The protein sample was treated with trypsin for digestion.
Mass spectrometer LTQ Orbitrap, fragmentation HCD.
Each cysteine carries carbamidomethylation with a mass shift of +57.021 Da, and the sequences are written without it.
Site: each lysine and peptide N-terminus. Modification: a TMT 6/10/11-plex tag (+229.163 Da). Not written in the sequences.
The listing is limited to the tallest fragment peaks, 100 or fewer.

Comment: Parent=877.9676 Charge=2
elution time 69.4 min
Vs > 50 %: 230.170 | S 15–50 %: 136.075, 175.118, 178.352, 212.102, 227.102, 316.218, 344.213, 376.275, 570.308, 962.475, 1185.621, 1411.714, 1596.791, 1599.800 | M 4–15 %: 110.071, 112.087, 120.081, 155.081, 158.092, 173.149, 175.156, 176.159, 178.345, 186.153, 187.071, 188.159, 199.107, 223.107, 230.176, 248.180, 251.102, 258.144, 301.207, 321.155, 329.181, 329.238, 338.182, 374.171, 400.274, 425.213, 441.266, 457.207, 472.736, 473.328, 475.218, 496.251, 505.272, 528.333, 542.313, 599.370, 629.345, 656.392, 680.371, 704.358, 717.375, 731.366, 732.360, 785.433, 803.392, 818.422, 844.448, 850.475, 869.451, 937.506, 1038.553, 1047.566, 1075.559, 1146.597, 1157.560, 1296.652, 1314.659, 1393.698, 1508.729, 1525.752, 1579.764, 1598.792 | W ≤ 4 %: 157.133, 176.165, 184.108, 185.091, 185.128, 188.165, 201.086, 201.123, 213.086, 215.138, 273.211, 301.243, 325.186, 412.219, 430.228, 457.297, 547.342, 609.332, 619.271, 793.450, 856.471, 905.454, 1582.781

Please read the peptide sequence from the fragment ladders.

Precursor (2+) at m/z 877.9676: neutral mass 1753.921 Da.

y ions read from the C-terminal end; the starting point is water plus a proton (19.018):
y1 175.118: +156.100 = R
y2 338.182: +163.064 = Y
y3 425.213: +87.031 = S
y4 496.251: +71.038 = A
y5 609.332: +113.081 = L/I
y6 680.371: +71.039 = A
y7 793.450: +113.079 = L/I
y8 850.475: +57.025 = G
y9 937.506: +87.031 = S
y10 1038.553: +101.047 = T
y11 1185.621: +147.068 = F
y12 1314.659: +129.038 = E
y13 1411.714: +97.055 = P
Step from the last y ion to MH+: 343.21 = N with the terminal +229.16

Reading from the N-terminal end, the b series starts at a proton (1.007):
b1 344.213: +343.206 = N with the terminal +229.16
b2 441.266: +97.053 = P
b3 570.308: +129.042 = E
b4 717.375: +147.067 = F
b5 818.422: +101.047 = T
b6 905.454: +87.032 = S
b7 962.475: +57.021 = G
b8 1075.559: +113.084 = L/I
b9 1146.597: +71.038 = A

Peptide matched to the spectrum: NPEFTSGLAIASYR, computed mass 1753.920 Da. Note that the steps do not separate L from I.

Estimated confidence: 99%
Explained peaks: 175.118 y(1) | 338.182 y(2) | 425.213 y(3) | 496.251 y(4) | 609.332 y(5) | 680.371 y(6) | 793.450 y(7) | 850.475 y(8) | 937.506 y(9) | 1038.553 y(10) | 1185.621 y(11) | 1314.659 y(12) | 1411.714 y(13) | 344.213 b(1) | 441.266 b(2) | 570.308 b(3) | 717.375 b(4) | 818.422 b(5) | 905.454 b(6) | 962.475 b(7) | 1075.559 b(8) | 1146.597 b(9) | 158.092 y(1)-NH3 | 321.155 y(2)-NH3 | 1296.652 y(12)-H2O | 1393.698 y(13)-H2O | 316.218 a(1) | 542.313 a(3) | 1047.566 a(8) | 869.451 precursor-NH3(2+) | 157.133 int. LA-CO | 185.128 int. LA | 199.107 int. PE-CO | 223.107 int. SY-CO | 227.102 int. PE | 251.102 int. SY | 258.144 int. SGL | 329.181 int. SGLA | 374.171 int. PEF | 475.218 int. PEFT | 619.271 int. PEFTSG | 112.087 immonium R-NH3 | 120.081 immonium F | 136.075 immonium Y | 230.170 intact tag
Likely interfering peptide: VAGAAGEAEGDITLSTAETQACASGDLPEAGTTR, charge 4, m/z 877.42; its peaks: 400.274 b(2) | 457.297 b(3) | 505.272 y(5) | 528.333 b(4) | 599.370 b(5) | 656.392 b(6) | 731.366 y(7) | 785.433 b(7) | 844.448 y(8) | 856.471 b(8) | 1157.560 b(11)